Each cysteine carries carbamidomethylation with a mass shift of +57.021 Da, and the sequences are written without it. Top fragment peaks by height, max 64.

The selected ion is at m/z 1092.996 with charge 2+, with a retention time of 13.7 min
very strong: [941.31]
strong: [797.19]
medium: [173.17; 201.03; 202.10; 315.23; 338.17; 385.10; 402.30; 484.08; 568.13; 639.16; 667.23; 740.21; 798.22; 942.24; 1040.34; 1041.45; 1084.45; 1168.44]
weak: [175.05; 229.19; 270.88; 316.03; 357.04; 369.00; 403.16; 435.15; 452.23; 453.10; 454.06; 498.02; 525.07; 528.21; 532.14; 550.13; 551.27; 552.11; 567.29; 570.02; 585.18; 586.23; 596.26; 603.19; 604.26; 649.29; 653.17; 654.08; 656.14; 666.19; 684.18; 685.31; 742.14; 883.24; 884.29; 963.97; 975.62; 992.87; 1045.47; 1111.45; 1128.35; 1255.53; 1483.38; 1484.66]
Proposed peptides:
* SINSNSVGGGGSGAVGSGSGGSNYR (confident)
Modified residues: none
Calculated monoisotopic mass: 2183.9792 Da
Matched intensity: 60%
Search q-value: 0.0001
Measured neutral mass: 2183.977 Da
Order taken from the database: S1-I2, N5-S6, V7-G11, G21-S22
Assignments: 173.17 (a2); 175.05 (y1); 201.03 (b2); 315.23 (b3); 338.17 (y2); 385.10 (b4-NH3); 402.30 (b4); 435.15 (y3-NH3); 452.23 (y3); 498.02 (b5-H2O); 585.18 (b6-H2O); 596.26 (y5); 603.19 (b6); 653.17 (y6); 684.18 (b7-H2O); 740.21 (y7); 742.14 (b8-NH3 or y18²⁺); 797.19 (y8); 884.29 (y9); 941.31 (y10); 942.24 (y10 isotope); 992.87 (y23²⁺); 1040.34 (y11); 1041.45 (y11 isotope); 1111.45 (y12); 1128.35 (b14-NH3); 1168.44 (y13); 1255.53 (y14)

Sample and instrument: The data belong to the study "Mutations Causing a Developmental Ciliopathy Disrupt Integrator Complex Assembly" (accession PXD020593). Species listed for the study: Drosophila melanogaster and Homo sapiens. Sample conditions: strain: S2. Protease used: trypsin. Instrument of acquisition: Orbitrap Fusion. The fragment scans are low resolution (about ±0.5 m/z).